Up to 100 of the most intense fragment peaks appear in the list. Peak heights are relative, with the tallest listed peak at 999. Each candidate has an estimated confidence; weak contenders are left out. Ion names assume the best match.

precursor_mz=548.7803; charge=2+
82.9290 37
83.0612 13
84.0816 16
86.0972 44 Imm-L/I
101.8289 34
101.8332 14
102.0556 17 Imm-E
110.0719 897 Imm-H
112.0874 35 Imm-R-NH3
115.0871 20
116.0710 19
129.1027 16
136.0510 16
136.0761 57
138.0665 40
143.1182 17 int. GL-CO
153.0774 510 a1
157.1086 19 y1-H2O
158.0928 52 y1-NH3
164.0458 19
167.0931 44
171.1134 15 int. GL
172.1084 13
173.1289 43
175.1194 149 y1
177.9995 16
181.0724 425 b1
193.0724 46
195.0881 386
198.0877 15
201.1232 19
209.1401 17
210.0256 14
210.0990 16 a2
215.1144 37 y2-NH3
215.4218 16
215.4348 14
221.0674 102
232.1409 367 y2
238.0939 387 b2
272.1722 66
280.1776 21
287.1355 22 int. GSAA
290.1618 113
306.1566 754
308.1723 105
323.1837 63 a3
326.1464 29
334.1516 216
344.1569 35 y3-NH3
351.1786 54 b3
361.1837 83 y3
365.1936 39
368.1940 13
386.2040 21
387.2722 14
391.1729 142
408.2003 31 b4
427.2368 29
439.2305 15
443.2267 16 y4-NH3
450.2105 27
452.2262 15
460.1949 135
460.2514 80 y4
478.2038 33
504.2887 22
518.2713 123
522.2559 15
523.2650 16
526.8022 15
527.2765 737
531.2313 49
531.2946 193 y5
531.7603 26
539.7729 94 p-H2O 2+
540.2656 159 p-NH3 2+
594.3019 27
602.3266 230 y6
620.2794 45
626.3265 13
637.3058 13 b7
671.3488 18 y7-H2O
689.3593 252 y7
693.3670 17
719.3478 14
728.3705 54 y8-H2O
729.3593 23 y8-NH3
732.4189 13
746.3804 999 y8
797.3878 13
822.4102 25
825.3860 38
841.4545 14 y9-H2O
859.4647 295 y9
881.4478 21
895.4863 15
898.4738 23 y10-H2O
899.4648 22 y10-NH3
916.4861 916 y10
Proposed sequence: (carb)-HGLGSAAVEGR
Probability: 90%
Modifications: carbamylation on the N-terminus | Precursor mass error: +3.6 ppm | Cleavages seen: 10 of 10 | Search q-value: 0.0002 | Source protein: Kelch repeat type 1-containing protein (NITINOP_2079, A0A0S4KX81) | Protein positions: 314-324 | Observed mass: 1095.546 Da

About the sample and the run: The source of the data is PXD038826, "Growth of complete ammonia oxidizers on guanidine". organism=Candidatus Nitrospira inopinata. The peptides come from proteins digested with trypsin. Fragmentation: HCD; instrument: Q Exactive HF.